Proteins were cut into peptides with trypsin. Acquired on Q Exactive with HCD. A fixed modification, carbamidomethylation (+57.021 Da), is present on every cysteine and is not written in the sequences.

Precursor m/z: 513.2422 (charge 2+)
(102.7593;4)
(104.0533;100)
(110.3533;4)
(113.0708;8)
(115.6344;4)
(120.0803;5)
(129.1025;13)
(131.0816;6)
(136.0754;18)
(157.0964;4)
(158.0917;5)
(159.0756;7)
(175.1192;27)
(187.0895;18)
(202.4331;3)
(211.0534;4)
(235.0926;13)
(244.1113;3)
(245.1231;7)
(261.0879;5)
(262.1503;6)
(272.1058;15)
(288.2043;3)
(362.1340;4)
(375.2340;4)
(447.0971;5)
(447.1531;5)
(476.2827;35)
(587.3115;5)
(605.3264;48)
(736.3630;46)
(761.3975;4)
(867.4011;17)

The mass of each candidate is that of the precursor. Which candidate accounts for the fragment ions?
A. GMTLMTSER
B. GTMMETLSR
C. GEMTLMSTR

Result: B, GTMMETLSR. Matched b and y ion counts: 2 for A, 8 for B and 1 for C.

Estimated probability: 0.99
Identified fragments:
y1 +R 175.1192
y2 +S 262.1503
y3 +L 375.2340
y4 +T 476.2827
y5 +E 605.3264
y6 +M 736.3630
y7 +M 867.4011
b2 +GT 159.0756
y1-NH3 158.0917
y2-NH3 245.1231
y5-H2O 587.3115
b3-H2O 272.1058
a2 131.0816
int ME 261.0879
int MET 362.1340
immonium M 104.0533